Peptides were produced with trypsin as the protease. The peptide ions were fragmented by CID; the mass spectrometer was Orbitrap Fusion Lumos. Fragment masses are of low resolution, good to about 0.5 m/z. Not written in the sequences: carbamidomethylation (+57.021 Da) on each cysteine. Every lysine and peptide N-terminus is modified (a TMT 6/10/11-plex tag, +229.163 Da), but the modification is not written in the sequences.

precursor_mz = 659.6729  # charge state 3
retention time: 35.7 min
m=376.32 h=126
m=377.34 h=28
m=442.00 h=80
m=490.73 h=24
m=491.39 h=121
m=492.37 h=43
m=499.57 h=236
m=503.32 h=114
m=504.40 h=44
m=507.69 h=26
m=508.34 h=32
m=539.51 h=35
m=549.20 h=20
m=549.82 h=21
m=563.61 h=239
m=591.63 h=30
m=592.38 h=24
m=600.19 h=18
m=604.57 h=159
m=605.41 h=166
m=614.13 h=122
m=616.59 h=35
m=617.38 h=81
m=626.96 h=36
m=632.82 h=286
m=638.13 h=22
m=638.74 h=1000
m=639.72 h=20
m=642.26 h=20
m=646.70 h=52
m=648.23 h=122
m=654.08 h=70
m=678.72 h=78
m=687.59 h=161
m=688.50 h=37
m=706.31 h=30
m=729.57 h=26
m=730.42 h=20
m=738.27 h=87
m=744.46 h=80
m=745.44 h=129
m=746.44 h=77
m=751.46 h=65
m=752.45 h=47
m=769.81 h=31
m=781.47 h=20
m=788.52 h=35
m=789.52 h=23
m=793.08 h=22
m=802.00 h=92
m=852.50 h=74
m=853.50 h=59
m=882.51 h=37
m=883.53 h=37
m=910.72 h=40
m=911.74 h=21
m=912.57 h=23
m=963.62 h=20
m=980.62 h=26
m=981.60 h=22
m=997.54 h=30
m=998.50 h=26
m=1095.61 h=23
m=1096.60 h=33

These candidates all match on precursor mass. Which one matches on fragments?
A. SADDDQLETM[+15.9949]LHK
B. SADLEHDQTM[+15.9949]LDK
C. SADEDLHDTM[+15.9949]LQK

B: SADLEHDQTM[+15.9949]LDK. Matched b and y ions stand at 3 for A, 19 for B and 9 for C.

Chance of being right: 99%
Fragment ions:
376.32 → y1
377.34 → y1 isotope
491.39 → y2
492.37 → y2 isotope
499.57 → b7²⁺
503.32 → b3
504.40 → b3 isotope
563.61 → b8²⁺
604.57 → y3
614.13 → b9²⁺
687.59 → b10²⁺
738.27 → y10²⁺
745.44 → b5
746.44 → b5 isotope
751.46 → y4
852.50 → y5
882.51 → b6
980.62 → y6
997.54 → b7
1095.61 → y7